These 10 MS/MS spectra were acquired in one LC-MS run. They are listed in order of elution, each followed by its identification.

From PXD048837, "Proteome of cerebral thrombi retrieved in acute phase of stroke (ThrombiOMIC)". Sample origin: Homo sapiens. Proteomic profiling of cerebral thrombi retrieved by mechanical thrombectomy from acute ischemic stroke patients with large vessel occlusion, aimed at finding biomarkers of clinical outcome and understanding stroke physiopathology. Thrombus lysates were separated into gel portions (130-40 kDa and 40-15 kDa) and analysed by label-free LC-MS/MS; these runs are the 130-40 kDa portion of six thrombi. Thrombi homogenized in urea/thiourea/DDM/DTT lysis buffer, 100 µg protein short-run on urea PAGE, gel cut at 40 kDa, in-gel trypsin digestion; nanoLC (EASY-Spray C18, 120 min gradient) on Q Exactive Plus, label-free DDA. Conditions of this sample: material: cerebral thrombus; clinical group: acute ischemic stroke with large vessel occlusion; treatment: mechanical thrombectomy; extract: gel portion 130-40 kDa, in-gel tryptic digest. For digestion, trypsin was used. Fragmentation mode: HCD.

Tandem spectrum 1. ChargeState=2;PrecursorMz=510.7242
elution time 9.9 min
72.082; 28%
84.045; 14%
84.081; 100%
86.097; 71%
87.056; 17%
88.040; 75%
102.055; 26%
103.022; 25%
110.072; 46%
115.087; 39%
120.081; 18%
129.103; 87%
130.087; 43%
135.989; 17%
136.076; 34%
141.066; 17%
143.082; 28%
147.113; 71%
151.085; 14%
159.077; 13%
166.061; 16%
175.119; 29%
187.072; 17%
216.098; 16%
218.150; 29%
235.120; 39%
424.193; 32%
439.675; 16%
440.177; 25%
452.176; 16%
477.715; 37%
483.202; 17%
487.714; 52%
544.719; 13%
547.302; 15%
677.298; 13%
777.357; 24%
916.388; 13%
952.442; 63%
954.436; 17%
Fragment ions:
175.119 y1 +R
547.302 y4 +C[Propionamide]VV
777.357 y6 +DD
87.056 a1
216.098 a2
72.082 immonium V
84.045 immonium E-H2O
88.040 immonium D
102.055 immonium E
Rank 1: NEDDC[Propionamide]VVR [90%]
Molecular formula: C39H65N13O17S
Intensity explained: 19%
From protein: Integrin beta-3 (ITGB3, P05106)
Position in protein: 685-692

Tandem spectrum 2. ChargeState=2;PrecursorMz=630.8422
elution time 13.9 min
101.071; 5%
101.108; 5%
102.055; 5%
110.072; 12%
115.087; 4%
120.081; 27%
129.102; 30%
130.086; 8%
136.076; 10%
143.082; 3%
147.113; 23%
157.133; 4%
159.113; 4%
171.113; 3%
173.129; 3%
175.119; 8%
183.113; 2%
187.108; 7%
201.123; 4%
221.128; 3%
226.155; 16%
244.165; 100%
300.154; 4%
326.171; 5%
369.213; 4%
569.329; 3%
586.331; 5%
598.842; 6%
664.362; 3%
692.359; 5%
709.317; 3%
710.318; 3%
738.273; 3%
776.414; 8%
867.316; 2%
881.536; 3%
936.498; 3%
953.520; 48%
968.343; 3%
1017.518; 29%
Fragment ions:
147.113 y1 +K
244.165 y2 +P
569.329 y5 +PLD
692.359 b5
1017.518 b8 +PLD
129.102 y1-H2O
130.086 y1-NH3
226.155 y2-H2O
953.520 b8-CH4SO
664.362 a5
598.842 precursor-CH4SO++
326.171 internal-PLD
101.071 immonium Q
101.108 immonium K
120.081 immonium F
Rank 1: RFQM[Oxidation]IPLDPK [90%]
Molecular formula: C57H93N15O15S
Intensity explained: 73%
From protein: Thrombospondin-1 (THBS1, P07996)
Position in protein: 959-968

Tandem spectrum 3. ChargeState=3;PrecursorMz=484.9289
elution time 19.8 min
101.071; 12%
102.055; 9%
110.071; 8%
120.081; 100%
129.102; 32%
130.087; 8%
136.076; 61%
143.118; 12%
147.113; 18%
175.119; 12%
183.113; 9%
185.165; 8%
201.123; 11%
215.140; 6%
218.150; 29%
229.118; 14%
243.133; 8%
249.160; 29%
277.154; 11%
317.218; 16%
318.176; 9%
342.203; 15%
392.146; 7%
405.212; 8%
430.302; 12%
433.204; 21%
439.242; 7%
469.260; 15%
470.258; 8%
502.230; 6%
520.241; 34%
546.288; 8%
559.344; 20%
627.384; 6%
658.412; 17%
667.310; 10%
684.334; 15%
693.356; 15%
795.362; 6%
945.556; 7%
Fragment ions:
147.113 y1 +K
218.150 y2 +A
317.218 y3 +V
430.302 y4 +L
559.344 y5 +E
658.412 y6 +V
405.212 b3 +KFE
520.241 b4 +D
667.310 b5 +F
795.362 b6 +Q
129.102 y1-H2O
130.087 y1-NH3
201.123 y2-NH3
502.230 b4-H2O
215.140 internal-EL-CO
229.118 internal-VE
243.133 internal-EL
342.203 internal-VEL
392.146 internal-FED
470.258 internal-QVEL
101.071 immonium Q
102.055 immonium E
120.081 immonium F
Rank 1: KFEDFQVELVAK [99%]
Molecular formula: C68H105N15O20
Intensity explained: 62%
From protein: Spectrin alpha chain, erythrocytic 1 (SPTA1, P02549)
Position in protein: 199-210

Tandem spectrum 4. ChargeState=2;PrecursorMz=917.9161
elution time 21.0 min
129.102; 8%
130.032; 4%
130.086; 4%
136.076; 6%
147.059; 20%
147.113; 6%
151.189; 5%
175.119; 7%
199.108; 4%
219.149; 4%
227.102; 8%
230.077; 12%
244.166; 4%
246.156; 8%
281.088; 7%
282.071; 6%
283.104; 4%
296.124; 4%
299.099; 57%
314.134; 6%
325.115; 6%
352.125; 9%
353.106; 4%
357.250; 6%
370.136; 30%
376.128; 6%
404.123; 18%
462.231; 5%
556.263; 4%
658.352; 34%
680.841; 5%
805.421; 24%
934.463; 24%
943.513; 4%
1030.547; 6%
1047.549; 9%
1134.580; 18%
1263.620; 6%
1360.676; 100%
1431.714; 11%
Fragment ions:
175.119 y1 +R
246.156 y2 +A
462.231 y4 +SE
658.352 y6 +PV
805.421 y7 +F
934.463 y8 +E
1047.549 y9 +I
1134.580 y10 +S
1263.620 y11 +E
1360.676 y12 +P
680.841 y12++
1431.714 y13 +A
230.077 b2 +DN
404.123 b3 +C[Propionamide]
376.128 a3
199.108 internal-PE-CO
227.102 internal-PE
296.124 internal-PES-H2O
314.134 internal-PES
556.263 internal-PESIE
Rank 1: DNC[Propionamide]APESIEFPVSEAR [99%]
Molecular formula: C77H119N21O29S
Intensity explained: 61%
From protein: Integrin beta-3 (ITGB3, P05106)
Position in protein: 73-88

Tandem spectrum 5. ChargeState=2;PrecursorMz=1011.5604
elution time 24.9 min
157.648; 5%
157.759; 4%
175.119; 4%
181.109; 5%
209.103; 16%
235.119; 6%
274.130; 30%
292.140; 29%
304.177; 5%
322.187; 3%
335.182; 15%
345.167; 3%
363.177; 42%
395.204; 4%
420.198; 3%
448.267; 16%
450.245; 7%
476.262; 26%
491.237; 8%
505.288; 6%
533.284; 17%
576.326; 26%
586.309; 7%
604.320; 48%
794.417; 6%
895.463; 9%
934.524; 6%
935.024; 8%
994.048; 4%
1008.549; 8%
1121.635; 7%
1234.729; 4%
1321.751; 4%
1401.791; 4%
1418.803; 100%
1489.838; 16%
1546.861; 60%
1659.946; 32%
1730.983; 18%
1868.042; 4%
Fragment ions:
175.119 y1 +R
395.204 y3 +YG
794.417 y7
895.463 y8 +T
1008.549 y9 +L
1121.635 y10 +L
1321.751 y12 +SL
1418.803 y13 +P
1489.838 y14 +A
1546.861 y15 +G
1659.946 y16 +L
1730.983 y17 +A
1868.042 y18 +H
934.524 y18++
292.140 b3 +GPH
363.177 b4 +A
476.262 b5 +L
533.284 b6 +G
604.320 b7 +A
274.130 b3-H2O
345.167 b4-H2O
586.309 b7-H2O
335.182 a4
448.267 a5
505.288 a6
576.326 a7
181.109 internal-HA-CO
209.103 internal-HA
235.119 internal-PH
322.187 internal-HAL
935.024 y18++ iso1
Rank 1: GPHALGAPSLLLTGTQLYGR [99%]
Molecular formula: C91H148N26O26
Intensity explained: 93%
From protein: Integrin alpha-IIb (ITGA2B, P08514)
Position in protein: 367-386

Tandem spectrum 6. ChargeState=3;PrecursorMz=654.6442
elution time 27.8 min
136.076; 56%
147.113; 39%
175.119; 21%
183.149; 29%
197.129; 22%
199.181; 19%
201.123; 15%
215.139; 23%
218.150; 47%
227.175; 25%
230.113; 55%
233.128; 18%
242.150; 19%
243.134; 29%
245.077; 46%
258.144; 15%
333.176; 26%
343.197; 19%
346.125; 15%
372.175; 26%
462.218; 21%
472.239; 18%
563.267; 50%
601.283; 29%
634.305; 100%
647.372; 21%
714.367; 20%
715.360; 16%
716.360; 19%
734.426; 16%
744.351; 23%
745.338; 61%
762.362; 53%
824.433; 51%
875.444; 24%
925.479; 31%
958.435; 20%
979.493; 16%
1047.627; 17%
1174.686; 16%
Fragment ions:
147.113 y1 +K
218.150 y2 +A
333.176 y3 +D
462.218 y4 +E
563.267 y5 +T
634.305 y6 +A
762.362 y7 +Q
875.444 y8 +L
230.113 b2 +TQ
343.197 b3 +L
472.239 b4 +E
601.283 b5 +E
714.367 b6 +L
958.435 b8 +ED
201.123 y2-NH3
744.351 y7-H2O
745.338 y7-NH3
215.139 internal-LE-CO
242.150 internal-QL
243.134 internal-LE
245.077 internal-ED
346.125 internal-TED
372.175 internal-LEE
Rank 1: TQLEELEDELQATEDAK [99%]
Molecular formula: C81H132N20O36
Intensity explained: 66%

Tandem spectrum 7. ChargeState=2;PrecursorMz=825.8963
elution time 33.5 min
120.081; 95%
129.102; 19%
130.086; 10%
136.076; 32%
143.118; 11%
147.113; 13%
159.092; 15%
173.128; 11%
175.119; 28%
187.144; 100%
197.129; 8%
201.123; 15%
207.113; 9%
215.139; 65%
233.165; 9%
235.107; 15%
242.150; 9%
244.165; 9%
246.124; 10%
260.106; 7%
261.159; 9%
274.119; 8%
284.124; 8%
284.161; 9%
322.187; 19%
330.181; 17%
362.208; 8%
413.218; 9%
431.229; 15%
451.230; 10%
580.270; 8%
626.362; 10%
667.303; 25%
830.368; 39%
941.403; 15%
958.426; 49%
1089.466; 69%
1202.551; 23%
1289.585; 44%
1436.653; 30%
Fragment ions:
175.119 y1 +R
322.187 y2 +F
451.230 y3 +E
580.270 y4 +E
667.303 y5 +S
830.368 y6 +Y
958.426 y7 +Q
1089.466 y8 +M
1202.551 y9 +L
1289.585 y10 +S
1436.653 y11 +F
215.139 b2 +TL
362.208 b3 +F
941.403 y7-NH3
197.129 b2-H2O
431.229 b4-H2O
187.144 a2
173.128 internal-SL-CO
201.123 internal-SL
207.113 internal-FS-CO
233.165 internal-LF-CO
235.107 internal-FS
260.106 internal-MQ
261.159 internal-LF
120.081 immonium F
136.076 immonium Y
Rank 1: TLFSLMQYSEEFR [99%]
Molecular formula: C75H111N17O23S
Intensity explained: 83%
From protein: Integrin alpha-M (ITGAM, P11215)
Position in protein: 185-197

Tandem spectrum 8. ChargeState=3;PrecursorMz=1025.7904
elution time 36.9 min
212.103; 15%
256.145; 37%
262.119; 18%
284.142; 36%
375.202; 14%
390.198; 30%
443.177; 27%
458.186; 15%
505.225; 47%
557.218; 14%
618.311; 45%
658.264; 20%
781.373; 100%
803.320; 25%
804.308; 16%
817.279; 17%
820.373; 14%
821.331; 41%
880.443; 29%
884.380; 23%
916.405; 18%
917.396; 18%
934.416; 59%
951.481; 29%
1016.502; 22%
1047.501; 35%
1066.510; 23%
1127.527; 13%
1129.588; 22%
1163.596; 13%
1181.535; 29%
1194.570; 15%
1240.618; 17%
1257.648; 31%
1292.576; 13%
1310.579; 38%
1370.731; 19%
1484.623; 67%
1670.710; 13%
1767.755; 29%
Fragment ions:
390.198 y3 +NEK
505.225 y4 +D
618.311 y5 +L
781.373 y6 +Y
880.443 y7 +V
951.481 y8 +A
1066.510 y9 +D
1181.535 y10 +D
1310.579 y11 +E
1484.623 y12 +C[Propionamide]
1670.710 y13 +W
1767.755 y14 +P
884.380 y14++
212.103 b2 +NP
557.218 b5 +ETD
658.264 b6 +T
821.331 b7 +Y
934.416 b8 +I
1047.501 b9 +L
1194.570 b10 +F
1292.576 y11-H2O
803.320 b7-H2O
804.308 b7-NH3
916.405 b8-H2O
917.396 b8-NH3
256.145 internal-PW-CO
262.119 internal-FN
284.142 internal-PW
375.202 internal-LFN
443.177 internal-PETD
458.186 internal-PWC[Propionamide]
817.279 internal-PWC[Propionamide]EDD
Rank 1: NPETDTYILFNPWC[Propionamide]EDDAVYLDNEK [99%]
Molecular formula: C137H195N31O48S
Intensity explained: 86%
From protein: Coagulation factor XIII A chain (F13A1, P00488)
Position in protein: 176-200

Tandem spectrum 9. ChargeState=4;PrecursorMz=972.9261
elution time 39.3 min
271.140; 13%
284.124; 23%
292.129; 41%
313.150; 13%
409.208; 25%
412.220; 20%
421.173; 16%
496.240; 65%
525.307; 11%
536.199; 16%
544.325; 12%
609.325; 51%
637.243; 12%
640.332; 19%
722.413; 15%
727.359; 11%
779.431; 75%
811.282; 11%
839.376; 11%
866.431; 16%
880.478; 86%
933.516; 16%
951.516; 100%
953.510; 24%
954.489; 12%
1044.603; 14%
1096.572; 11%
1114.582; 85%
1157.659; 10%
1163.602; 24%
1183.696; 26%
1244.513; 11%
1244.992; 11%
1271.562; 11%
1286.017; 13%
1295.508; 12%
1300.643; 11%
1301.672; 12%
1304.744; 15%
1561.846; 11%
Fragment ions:
409.208 y3 +FDK
496.240 y4 +S
609.325 y5 +L
722.413 y6 +I
779.431 y7 +G
880.478 y8 +T
951.516 y9 +A
1114.582 y10 +Y
292.129 b2 +YQ
421.173 b3 +E
536.199 b4 +D
637.243 b5 +T
1096.572 y10-H2O
1286.017 b23-H2O++
Rank 1: YQEDTC[Propionamide]YGDAGSAFAVHDLEEDTWYATGILSFDK [90%]
Molecular formula: C173H242N40O61S
Intensity explained: 62%
From protein: Haptoglobin (HP, P00738)
Position in protein: 346-379

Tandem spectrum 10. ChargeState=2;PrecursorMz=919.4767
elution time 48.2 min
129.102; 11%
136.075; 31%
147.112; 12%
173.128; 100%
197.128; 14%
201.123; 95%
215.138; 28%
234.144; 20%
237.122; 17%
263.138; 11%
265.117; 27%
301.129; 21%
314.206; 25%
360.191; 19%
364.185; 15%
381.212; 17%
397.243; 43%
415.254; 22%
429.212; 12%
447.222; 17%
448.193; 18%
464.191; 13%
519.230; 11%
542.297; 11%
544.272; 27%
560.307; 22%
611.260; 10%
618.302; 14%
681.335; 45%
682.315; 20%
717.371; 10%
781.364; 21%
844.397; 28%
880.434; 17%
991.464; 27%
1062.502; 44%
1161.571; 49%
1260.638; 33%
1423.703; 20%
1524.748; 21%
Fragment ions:
147.112 y1 +K
234.144 y2 +S
381.212 y3 +F
544.272 y4 +Y
681.335 y5 +H
844.397 y6 +Y
991.464 y7 +F
1062.502 y8 +A
1161.571 y9 +V
1260.638 y10 +V
1423.703 y11 +Y
1524.748 y12 +T
201.123 b2 +SI
314.206 b3 +I
415.254 b4 +T
129.102 y1-H2O
364.185 y3-NH3
397.243 b4-H2O
560.307 b5-H2O
173.128 a2
197.128 internal-IT-H2O
215.138 internal-IT
237.122 internal-TY-CO
263.138 internal-YV
265.117 internal-TY
301.129 internal-YH
464.191 internal-YHY
519.230 internal-AFYH
611.260 internal-FYHY
136.075 immonium Y
Rank 1: SIITYVVAFYHYFSK [99%]
Molecular formula: C92H128N18O22
Intensity explained: 84%
From protein: Spectrin beta chain, erythrocytic (SPTB, P11277)
Position in protein: 265-279